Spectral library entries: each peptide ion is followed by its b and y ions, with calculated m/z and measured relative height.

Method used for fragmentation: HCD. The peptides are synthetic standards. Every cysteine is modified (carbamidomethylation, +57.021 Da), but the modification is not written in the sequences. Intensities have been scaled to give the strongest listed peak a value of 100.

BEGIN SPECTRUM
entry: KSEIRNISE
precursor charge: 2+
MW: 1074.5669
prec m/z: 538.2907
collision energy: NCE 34
947.479/100 <y8>
860.447/59 <y7>
148.060/54 <y1>
235.092/20 <y2>
216.134/16 <b2>
345.177/2 <b3>
458.261/2 <b4>
474.243/1 <y8++>
END SPECTRUM

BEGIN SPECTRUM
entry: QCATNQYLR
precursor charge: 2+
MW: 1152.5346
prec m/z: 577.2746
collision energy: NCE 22
865.453/100 <y7>
693.368/85 <y5>
794.416/83 <y6>
175.119/77 <y1>
451.266/54 <y3>
579.325/51 <y4>
289.096/41 <b2>
288.203/34 <y2>
513.245/13 <y8++>
433.230/13 <y7++>
END SPECTRUM

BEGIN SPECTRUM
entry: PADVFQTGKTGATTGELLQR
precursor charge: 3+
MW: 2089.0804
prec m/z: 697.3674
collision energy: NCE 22
854.455/100 <y16++>
961.503/61 <y18++>
383.193/55 <b4>
715.410/52 <y6>
716.891/48 <y14++>
780.921/39 <y15++>
688.346/38 <b14++>
284.124/34 <b3>
666.367/33 <y13++>
816.457/33 <y7>
169.097/26 <b2>
530.261/24 <b5>
997.021/22 <y19++>
917.505/22 <y8>
903.989/22 <y17++>
658.320/21 <b6>
637.822/20 <b13++>
587.299/16 <b12++>
759.367/15 <b7>
837.920/15 <b17++>
416.262/14 <y3>
529.346/13 <y4>
303.178/12 <y2>
523.269/12 <b10++>
1045.564/12 <y10>
459.256/11 <y8++>
175.119/9 <y1>
408.732/9 <y7++>
1146.611/8 <y11>
894.462/8 <b18++>
573.809/7 <y11++>
988.542/7 <y9>
958.492/7 <b19++>
1173.590/6 <b12>
944.484/4 <b9>
551.780/4 <b11++>
END SPECTRUM

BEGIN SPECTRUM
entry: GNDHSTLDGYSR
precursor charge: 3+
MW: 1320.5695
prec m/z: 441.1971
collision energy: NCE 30
482.236/100 <y4>
597.263/97 <y5>
262.151/47 <y2>
425.214/26 <y3>
612.237/25 <b6>
175.119/24 <y1>
424.158/9 <b4>
710.347/6 <y6>
725.321/5 <b7>
299.135/5 <y5++>
172.072/5 <b2>
213.111/4 <y3++>
575.760/4 <y10++>
511.190/3 <b5>
897.370/3 <b9>
END SPECTRUM

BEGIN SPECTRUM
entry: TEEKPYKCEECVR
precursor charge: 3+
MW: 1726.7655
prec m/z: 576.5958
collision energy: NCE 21
749.345/100 <y11++>
620.776/71 <y9++>
231.098/38 <b2>
426.671/30 <y6++>
684.824/25 <y10++>
876.446/17 <b7>
360.140/14 <b3>
518.742/14 <b8++>
852.334/13 <y6>
563.261/12 <y4>
813.866/12 <y12++>
438.727/10 <b7++>
692.303/8 <y5>
572.250/7 <y8++>
583.263/7 <b9++>
490.718/6 <y7++>
748.351/4 <b6>
END SPECTRUM

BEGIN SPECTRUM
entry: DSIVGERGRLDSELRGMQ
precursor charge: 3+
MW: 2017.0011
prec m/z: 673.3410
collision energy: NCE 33
599.812/100 <b11++>
147.076/80 <y1>
631.320/44 <y11++>
604.324/29 <y5>
542.299/24 <b10++>
707.850/23 <b13++>
203.066/21 <b2>
316.150/21 <b3>
485.757/21 <b9++>
802.402/13 <y14++>
733.366/7 <y6>
415.219/5 <b4>
278.117/5 <y2>
757.384/4 <b7>
643.328/4 <b12++>
END SPECTRUM